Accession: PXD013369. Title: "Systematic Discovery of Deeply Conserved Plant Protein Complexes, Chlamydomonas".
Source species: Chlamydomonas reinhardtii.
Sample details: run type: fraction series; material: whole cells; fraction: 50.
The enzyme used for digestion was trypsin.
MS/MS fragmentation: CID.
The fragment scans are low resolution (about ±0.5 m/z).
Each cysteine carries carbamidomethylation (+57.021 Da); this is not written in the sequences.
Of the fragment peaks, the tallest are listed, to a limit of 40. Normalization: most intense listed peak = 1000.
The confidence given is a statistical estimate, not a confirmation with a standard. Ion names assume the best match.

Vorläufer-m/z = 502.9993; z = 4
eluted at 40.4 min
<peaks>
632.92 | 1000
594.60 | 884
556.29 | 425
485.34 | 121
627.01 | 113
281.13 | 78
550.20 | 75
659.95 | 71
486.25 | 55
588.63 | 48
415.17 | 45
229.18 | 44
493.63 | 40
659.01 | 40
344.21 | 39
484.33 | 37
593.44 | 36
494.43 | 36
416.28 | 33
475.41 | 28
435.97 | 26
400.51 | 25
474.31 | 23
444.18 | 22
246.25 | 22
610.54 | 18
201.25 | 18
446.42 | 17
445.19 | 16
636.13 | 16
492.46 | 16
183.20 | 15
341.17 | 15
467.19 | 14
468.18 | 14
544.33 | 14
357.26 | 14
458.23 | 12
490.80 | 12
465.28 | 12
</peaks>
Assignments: 435.97 y9^2; 593.44 y12^2 +SDL; 659.01 y13^2 +M; 485.34 y14^3 +H; 594.60 y17^3 +DPD; 632.92 y18^3 +D; 229.18 b2 +ID; 344.21 b3 +D; 556.29 b5 +PD; 627.01 y18-H2O^3 or y18-NH3^3
Top hit: IDDPDHMSDLAAAIKPGSR [99%]
Elemental formula: C84H137N25O30S
Error: -0.1 ppm
Intensity explained: 76%
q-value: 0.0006
Protein match: CAP-Gly domain-containing protein (CHLRE_15g636300v5, A0A2K3CWG9)
Protein positions: 181-199
Organism: Chlamydomonas reinhardtii